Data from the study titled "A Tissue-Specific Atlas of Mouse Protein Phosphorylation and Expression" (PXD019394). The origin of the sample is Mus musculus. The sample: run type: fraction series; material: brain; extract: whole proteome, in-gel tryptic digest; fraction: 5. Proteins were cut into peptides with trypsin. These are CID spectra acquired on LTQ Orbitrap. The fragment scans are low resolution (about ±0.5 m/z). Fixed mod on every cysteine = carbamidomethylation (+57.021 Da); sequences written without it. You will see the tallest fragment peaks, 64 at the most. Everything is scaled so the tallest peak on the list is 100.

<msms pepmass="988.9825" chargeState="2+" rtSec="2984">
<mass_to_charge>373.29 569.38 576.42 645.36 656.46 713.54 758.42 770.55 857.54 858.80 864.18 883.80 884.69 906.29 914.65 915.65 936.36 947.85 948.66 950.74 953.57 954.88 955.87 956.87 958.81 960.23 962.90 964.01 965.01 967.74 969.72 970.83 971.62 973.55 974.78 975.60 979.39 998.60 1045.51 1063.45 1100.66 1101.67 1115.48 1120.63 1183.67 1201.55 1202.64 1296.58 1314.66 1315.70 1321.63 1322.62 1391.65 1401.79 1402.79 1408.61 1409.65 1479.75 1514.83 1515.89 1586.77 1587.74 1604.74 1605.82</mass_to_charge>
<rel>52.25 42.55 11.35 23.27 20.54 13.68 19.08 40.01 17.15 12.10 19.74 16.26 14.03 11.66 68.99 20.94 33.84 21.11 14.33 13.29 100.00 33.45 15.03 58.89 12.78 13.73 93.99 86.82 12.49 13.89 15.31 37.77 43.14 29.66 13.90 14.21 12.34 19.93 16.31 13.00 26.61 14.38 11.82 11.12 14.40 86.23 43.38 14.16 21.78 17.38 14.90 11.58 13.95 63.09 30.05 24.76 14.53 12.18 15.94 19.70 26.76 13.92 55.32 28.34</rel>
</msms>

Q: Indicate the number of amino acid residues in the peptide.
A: 20 residues in total.

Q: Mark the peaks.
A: y3 at 373.29; y5 at 569.38; b5 at 576.42; b6-H2O at 645.36; y6 at 656.46; y7 at 713.54; b7-H2O at 758.42; y8 at 770.55; y9 at 857.54; y10 at 914.65; y10 13C at 915.65; b10-H2O at 1045.51; b10 at 1063.45; y12 at 1100.66; y12 13C at 1101.67; b11 at 1120.63; y13-H2O at 1183.67; y13 at 1201.55; y13 13C at 1202.64; y14 at 1314.66; y14 13C at 1315.70; b14 at 1321.63; b14 13C at 1322.62; y15 at 1401.79; y15 13C at 1402.79; b15 at 1408.61; b15 13C at 1409.65; y16 at 1514.83; b17-H2O at 1586.77; b17-H2O 13C at 1587.74; b17 at 1604.74; b17 13C at 1605.82

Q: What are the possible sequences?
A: SM[Oxidation]EVLSITDAGSGGSPVPTR [99%]

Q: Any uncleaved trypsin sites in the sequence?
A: The peptide contains none.